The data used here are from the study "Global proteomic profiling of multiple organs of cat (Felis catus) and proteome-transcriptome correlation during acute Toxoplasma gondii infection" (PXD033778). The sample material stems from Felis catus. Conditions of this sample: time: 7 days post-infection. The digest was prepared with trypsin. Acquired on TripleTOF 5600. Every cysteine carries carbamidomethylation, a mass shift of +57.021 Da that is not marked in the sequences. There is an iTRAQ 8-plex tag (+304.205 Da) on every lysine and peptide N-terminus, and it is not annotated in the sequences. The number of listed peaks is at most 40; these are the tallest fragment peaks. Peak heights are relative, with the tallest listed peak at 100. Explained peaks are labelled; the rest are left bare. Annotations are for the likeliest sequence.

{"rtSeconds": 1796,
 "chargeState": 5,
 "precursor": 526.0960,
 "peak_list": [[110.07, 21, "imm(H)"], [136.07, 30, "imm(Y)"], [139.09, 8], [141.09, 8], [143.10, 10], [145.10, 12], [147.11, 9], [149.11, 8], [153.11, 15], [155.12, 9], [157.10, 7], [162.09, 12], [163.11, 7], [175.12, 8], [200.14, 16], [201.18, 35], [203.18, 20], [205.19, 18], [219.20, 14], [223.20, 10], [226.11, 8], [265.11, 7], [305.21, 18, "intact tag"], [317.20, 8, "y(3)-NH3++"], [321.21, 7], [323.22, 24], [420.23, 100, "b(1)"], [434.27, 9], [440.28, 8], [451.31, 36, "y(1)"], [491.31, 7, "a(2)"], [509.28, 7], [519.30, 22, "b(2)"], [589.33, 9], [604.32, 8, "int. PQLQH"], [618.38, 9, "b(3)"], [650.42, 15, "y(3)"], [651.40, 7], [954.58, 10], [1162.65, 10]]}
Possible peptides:
#1 DVVNIYEPQLQHHVAQK - 0.90
Calculated mass: 2625.4488 Da | Matched intensity: 45% | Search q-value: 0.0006 | Species: Felis catus